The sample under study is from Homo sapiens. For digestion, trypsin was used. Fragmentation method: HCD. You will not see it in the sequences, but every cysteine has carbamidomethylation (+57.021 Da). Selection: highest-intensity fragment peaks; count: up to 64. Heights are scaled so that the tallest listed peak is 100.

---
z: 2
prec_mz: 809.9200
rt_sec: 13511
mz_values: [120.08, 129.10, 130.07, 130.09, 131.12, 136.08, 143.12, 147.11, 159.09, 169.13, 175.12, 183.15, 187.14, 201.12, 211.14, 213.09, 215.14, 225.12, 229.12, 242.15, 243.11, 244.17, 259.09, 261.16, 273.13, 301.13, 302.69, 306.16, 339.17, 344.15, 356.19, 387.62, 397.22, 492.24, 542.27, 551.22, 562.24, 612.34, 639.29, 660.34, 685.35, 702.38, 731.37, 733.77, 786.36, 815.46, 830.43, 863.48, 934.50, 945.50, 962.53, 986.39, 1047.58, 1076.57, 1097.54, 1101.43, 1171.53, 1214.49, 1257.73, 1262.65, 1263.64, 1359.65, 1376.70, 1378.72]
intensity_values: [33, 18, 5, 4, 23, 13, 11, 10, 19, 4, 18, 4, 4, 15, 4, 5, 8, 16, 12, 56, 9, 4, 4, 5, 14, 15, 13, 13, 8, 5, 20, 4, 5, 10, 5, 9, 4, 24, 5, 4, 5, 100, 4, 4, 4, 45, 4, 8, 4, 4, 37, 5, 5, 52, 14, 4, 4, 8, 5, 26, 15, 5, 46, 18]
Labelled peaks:
- imm. F, 120.08
- imm. W, 159.09
- y1, 175.12
- int LP-28, 183.15
- int LP, 211.14
- b2-17, 225.12
- b2, 242.15
- int QN, 243.11
- int FL, 261.16
- int NW-28, 273.13
- int NW, 301.13
- y2, 306.16
- b3-17, 339.17
- b3, 356.19
- int PLW, 397.22
- y3, 492.24
- b4, 542.27
- int NWNF, 562.24
- b5-17, 639.29
- y5-17, 685.35
- y5, 702.38
- b6-17, 786.36
- y6, 815.46
- y7-17, 945.50
- y7, 962.53
- y8, 1076.57
- y9, 1262.65
- y10-17, 1359.65
- y10, 1376.70
First choice: LQNWNFLPLWMR at M+1
Estimated probability: 0.90
PTMs: none
Protein match: Sodium-dependent phosphate transport protein 2B (SLC34A2, O95436)
Position in protein: 587-598
Neutral mass: 1617.825 Da (M+1 peak)
Residues the ladder does not order: L1-Q2, P8-L9